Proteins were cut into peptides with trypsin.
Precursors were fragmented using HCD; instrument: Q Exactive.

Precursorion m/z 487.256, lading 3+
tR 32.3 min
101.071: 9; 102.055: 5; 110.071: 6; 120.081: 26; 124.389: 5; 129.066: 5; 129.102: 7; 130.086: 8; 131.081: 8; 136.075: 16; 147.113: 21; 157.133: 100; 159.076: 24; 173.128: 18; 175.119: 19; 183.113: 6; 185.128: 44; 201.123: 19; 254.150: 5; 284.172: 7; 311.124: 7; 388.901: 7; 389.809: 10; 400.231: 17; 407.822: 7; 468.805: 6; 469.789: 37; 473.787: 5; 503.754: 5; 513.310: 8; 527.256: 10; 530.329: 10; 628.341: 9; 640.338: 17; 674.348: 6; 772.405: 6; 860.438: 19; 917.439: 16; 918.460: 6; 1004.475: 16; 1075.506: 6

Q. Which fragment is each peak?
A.
147.11	y1
284.17	y2
527.26	y4
640.34	y5
917.44	y8
1004.48	y9
1075.51	y10
185.13	b2
129.10	y1-H2O
130.09	y1-NH3
157.13	a2
131.08	int. SA-CO
159.08	int. SA
173.13	int. LS-CO
183.11	int. LS-H2O
201.12	int. LS
102.06	immonium E
110.07	immonium H
136.08	immonium Y

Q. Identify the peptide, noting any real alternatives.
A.
1. ALLSASGGYINEHK (prob. 0.99)

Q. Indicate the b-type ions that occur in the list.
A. b2.